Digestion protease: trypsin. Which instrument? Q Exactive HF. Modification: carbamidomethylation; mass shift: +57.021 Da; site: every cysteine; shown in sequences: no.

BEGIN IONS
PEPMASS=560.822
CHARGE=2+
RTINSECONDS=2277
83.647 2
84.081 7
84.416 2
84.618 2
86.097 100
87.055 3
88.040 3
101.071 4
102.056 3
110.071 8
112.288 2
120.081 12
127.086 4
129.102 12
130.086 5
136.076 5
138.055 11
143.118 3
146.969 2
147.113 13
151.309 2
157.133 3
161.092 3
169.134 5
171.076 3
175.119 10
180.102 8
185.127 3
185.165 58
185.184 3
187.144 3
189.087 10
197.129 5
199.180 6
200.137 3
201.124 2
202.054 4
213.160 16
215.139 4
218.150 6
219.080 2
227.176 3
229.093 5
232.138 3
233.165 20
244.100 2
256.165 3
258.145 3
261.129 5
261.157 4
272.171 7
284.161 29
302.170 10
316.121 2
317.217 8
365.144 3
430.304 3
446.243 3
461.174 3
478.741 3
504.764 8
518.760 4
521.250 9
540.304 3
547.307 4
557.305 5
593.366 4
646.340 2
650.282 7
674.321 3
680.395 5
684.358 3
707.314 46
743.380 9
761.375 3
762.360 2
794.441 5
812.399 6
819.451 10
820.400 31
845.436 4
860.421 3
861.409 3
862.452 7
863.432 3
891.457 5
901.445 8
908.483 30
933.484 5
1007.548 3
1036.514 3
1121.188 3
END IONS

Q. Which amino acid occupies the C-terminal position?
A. It is lysine (K).

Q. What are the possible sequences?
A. LVNNSYIVAK 99%

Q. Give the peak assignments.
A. 84.081 [imm K-NH3], 86.097 [imm L/I], 87.055 [imm N], 129.102 [y1-H2O], 130.086 [y1-NH3], 136.076 [imm Y], 147.113 [y1], 185.165 [a2], 201.124 [y2-NH3], 213.160 [b2], 218.150 [y2], 317.217 [y3], 365.144 [internal-NSY], 430.304 [y4], 593.366 [y5], 674.321 [b6-NH3], 680.395 [y6], 794.441 [y7], 891.457 [y8-NH3], 908.483 [y8], 1007.548 [y9]